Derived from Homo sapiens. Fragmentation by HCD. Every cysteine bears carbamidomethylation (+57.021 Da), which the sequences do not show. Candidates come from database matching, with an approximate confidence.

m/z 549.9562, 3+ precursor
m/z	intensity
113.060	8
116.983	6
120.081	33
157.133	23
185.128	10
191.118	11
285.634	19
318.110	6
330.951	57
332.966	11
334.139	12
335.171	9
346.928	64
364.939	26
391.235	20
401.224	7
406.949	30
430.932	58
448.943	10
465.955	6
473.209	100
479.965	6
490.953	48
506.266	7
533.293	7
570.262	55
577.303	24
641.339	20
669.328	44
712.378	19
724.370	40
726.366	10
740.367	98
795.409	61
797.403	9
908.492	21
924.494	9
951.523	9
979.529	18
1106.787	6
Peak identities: 391.235: y3, 506.266: y4, 577.303: y5, 724.370: y6, 795.409: y7, 908.492: y8, 979.529: y9, 473.209: b4, 570.262: b5, 285.634: b5++, 669.328: b6, 335.171: b6++, 740.367: b7, 924.494: b9, 641.339: a6, 712.378: a7, 157.133: internal AI-CO, 185.128: internal AI, 318.110: internal ADM, 334.139: internal FAD, 120.081: F immonium
Best match: RSNDPVAIAFADMLK
Estimated confidence: confident
Mass error: +1.1 ppm | Organism: Homo sapiens | Measured neutral mass: 1646.847 Da